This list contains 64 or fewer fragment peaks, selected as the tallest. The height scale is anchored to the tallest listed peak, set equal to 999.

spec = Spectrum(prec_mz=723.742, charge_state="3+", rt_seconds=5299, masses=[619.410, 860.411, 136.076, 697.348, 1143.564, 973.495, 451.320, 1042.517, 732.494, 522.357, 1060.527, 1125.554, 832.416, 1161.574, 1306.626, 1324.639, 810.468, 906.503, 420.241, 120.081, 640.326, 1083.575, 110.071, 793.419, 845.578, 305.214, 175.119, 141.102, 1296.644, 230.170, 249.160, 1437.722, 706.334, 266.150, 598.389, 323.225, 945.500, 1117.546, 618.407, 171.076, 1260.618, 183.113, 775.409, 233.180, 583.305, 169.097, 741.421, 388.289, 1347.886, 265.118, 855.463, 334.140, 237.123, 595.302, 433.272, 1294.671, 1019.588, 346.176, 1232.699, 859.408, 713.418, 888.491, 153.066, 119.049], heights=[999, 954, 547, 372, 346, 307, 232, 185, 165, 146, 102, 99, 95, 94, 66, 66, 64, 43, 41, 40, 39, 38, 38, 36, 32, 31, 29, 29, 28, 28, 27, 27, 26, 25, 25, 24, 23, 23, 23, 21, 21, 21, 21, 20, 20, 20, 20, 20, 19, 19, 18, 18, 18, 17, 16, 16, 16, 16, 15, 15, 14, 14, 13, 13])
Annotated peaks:
y1 +K(+304.21)	451.320
y2 +A	522.357
y3 +P	619.410
y4 +L	732.494
y5 +I	845.578
b1 +(+304.21)-D	420.241
b2 +Y	583.305
b3 +G	640.326
b4 +G	697.348
b5 +Y	860.411
b6 +L	973.495
b7 +S	1060.527
b8 +T	1161.574
b9 +Y	1324.639
b10 +I	1437.722
b7-H2O	1042.517
b8-H2O	1143.564
b9-H2O	1306.626
a5	832.416
a6	945.500
a9	1296.644
internal PA-CO	141.102
internal PA	169.097
internal TY-CO	237.123
internal TY	265.118
immonium Y	136.076
whole tag	305.214
Top candidate: (+304.21)-DYGGYLSTYILPAK(+304.21), 0.99
Chemical formula: C90[13C]14H159N17[15N]4O28
Intensity explained: 84%
From protein: A-type potassium channel modulatory protein DPP6 (Dpp6, P46101)
Species: Rattus norvegicus
Observed mass: 2168.204 Da
Order not shown by the fragments: none

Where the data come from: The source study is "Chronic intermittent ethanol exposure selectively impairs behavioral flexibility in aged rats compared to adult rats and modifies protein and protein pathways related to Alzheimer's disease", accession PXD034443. The sample was sourced from Rattus norvegicus. Sample conditions: material: hippocampus; time: aged (70 weeks old at start); tmt mix: ethanol gavage and water gavage rats; fraction: 14. Proteins were cut into peptides with trypsin. Instrument for these spectra: Q Exactive HF.